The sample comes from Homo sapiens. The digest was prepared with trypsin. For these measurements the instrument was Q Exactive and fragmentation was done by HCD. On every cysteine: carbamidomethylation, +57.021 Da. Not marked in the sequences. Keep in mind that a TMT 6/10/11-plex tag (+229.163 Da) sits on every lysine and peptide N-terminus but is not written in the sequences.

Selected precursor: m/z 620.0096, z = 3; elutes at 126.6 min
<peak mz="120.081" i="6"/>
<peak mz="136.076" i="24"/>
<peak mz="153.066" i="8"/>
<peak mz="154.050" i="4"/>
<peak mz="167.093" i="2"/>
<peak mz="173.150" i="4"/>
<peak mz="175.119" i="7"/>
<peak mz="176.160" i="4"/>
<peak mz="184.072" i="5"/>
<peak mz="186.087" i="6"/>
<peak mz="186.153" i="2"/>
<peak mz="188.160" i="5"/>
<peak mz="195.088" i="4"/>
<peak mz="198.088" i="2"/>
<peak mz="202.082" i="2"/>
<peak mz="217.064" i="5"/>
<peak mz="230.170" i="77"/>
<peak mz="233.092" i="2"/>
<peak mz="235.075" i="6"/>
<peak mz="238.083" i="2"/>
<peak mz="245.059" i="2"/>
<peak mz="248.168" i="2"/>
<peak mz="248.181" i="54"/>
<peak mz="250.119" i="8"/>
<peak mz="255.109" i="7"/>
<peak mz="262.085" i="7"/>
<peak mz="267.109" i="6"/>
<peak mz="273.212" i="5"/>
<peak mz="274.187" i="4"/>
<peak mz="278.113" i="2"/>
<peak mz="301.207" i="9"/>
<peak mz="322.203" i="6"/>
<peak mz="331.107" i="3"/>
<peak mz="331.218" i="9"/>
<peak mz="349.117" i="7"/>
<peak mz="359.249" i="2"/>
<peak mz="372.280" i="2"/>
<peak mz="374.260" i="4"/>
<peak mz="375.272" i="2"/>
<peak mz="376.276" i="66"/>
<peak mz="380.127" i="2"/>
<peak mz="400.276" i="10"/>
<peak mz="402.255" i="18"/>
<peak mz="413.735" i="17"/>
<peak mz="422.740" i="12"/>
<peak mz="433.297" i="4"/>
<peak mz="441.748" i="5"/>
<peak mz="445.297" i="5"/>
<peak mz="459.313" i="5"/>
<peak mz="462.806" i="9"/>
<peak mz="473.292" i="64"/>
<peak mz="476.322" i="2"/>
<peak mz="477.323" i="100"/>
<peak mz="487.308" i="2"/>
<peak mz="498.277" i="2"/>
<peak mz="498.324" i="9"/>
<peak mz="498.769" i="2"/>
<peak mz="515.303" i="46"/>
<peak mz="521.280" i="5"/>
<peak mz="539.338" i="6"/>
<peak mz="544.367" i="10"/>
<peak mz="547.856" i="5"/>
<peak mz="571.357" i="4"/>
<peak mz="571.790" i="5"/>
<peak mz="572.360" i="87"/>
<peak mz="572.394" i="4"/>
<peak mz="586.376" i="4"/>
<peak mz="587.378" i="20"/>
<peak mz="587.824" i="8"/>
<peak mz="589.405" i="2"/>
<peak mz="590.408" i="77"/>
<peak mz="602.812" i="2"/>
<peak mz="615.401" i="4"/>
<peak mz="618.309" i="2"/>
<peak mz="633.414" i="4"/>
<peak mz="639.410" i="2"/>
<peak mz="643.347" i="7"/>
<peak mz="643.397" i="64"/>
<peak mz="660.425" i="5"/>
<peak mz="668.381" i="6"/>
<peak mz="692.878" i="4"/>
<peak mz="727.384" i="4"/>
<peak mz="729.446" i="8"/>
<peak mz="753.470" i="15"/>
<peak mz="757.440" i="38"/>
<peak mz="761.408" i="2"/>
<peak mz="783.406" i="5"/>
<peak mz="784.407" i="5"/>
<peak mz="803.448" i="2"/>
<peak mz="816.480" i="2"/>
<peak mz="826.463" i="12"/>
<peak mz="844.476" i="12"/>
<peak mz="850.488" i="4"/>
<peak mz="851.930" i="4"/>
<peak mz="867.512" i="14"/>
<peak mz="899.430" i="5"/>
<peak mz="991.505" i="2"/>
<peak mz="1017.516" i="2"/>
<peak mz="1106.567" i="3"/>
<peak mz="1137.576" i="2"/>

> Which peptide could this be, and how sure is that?
TAAVANSM(+15.99)NYLTK [confident, 99%]

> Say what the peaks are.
{"y2": 477.323, "b4": 572.360, "y3": 590.408, "intact tag": 230.170, "y1": 376.276, "b3": 473.292, "b5": 643.397, "b6": 757.440, "Y immonium": 136.076, "b2": 402.255, "y4": 753.470, "y5": 867.512, "b7-H2O": 826.463, "b7": 844.476, "a4": 544.367, "b1": 331.218, "internal NY-CO": 250.119, "a6": 729.446, "internal M(+15.99)N": 262.085, "internal NSM(+15.99)": 349.117, "internal SM(+15.99)": 235.075, "internal AN": 186.087, "internal NS-H2O": 184.072, "a3": 445.297, "y2-H2O": 459.313, "internal SM(+15.99)-H2O": 217.064, "y3-H2O": 572.394, "a5": 615.401, "a2": 374.260, "y5-NH3": 850.488, "internal NSM(+15.99)-H2O": 331.107, "y6-H2O²⁺": 498.769, "internal NY": 278.113, "a7": 816.480, "b8": 991.505, "internal NS": 202.082, "y1-NH3": 359.249}